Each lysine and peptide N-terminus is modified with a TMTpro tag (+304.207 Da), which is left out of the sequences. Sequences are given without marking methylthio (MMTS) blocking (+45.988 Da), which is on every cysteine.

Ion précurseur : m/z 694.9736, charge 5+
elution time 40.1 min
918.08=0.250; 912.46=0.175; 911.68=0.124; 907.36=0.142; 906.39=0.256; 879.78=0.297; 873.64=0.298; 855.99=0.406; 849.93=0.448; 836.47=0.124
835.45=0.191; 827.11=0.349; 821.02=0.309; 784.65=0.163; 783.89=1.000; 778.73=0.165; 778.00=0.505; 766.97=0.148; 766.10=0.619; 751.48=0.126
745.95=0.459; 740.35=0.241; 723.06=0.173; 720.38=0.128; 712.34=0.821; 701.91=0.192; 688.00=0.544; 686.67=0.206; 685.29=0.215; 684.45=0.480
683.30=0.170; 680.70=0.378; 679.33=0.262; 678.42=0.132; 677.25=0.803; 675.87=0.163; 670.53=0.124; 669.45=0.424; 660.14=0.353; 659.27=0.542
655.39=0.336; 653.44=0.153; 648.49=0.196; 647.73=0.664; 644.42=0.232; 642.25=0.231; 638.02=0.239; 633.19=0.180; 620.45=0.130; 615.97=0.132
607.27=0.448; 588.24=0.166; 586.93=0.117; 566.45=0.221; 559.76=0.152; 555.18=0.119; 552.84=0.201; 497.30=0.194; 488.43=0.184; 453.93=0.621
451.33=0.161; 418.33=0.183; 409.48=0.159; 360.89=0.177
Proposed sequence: STNLDASENTGNKQDDKSSDK
Conf.: 0.99
Formula: C119[13C]28H244N32[15N]8O54
Calculated mass: 3469.8279 Da
Precursor mass error: +1.1 ppm
Intensity explained: 33%
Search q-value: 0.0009
Organism: Homo sapiens
Order not fixed by the main ion series: S1-N3, N9-T10, G11-K13, Q14-K17
Annotated peaks: y1 (451.33), y2 (566.45), b3 (607.27), y3 (653.44), b10^2 (669.45), y11^3 (712.34), b4 (720.38), y4 (740.35), y12^3 or b12-18^2 (745.95), y8^2 (766.10), y13^3 (783.89), y14^3 (827.11), b5 (835.45), b5 M+1 (836.47), y15^3 (855.99), b6 (906.39), b6 M+1 (907.36)

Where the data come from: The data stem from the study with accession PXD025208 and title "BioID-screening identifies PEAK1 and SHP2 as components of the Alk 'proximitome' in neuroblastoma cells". Source organism: Homo sapiens. Protease for the digest: trypsin. Fragmentation: CID; instrument: Orbitrap Fusion Lumos. Fragment tolerance: 0.5 m/z.